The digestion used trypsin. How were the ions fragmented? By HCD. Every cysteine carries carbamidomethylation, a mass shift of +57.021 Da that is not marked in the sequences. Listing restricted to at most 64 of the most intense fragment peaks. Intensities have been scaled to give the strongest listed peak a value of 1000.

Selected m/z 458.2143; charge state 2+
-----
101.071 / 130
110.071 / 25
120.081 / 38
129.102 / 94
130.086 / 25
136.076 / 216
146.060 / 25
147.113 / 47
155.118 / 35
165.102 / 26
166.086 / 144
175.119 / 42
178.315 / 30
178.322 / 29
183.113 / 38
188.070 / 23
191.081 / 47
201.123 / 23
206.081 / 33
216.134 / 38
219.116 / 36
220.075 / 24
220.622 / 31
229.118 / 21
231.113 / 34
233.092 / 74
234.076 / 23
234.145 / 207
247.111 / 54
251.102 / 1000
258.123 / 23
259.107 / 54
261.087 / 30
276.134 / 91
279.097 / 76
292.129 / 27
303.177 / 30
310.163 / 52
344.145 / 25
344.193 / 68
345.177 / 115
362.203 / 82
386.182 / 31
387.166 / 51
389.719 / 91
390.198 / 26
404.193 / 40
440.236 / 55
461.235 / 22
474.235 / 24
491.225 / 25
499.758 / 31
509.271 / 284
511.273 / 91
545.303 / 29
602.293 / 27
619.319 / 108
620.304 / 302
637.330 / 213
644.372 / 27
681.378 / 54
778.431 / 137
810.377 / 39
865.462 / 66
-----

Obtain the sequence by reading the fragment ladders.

Precursor m/z 458.2143 at 2+ works out to 914.414 Da neutral mass.

Beginning at water plus a proton (19.018), read the y ions from the C-terminus:
y1 147.113: +128.095 = K
y2 234.145: +87.032 = S
y3 362.203: +128.058 = Q
y4 509.271: +147.068 = F
y5 637.330: +128.059 = Q
Whole peptide (MH+) minus the last y ion: 278.09 = a gap, perhaps D + Y, or F + M, or M + M(+15.99)

Combined: [gap 278.09]QFQSK. These steps give only the mass of each gap.

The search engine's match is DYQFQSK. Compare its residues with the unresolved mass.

278.09 = DY (calculated 278.090)
Peptide mass: 914.413 Da (calculated).

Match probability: 99%
Ions assigned: Q immonium = 101.071; F immonium = 120.081; y1-H2O = 129.102; y1-NH3 = 130.086; Y immonium = 136.076; y1 = 147.113; y2-H2O = 216.134; y2 = 234.145; a2 = 251.102; b2-H2O = 261.087; internal-QF = 276.134; b2 = 279.097; internal-YQ = 292.129; y5-H2O++ = 310.163; y3-H2O = 344.193; y3-NH3 = 345.177; y3 = 362.203; internal-QFQ = 404.193; internal-QFQS = 491.225; y4 = 509.271; y5-H2O = 619.319; y5-NH3 = 620.304; y5 = 637.330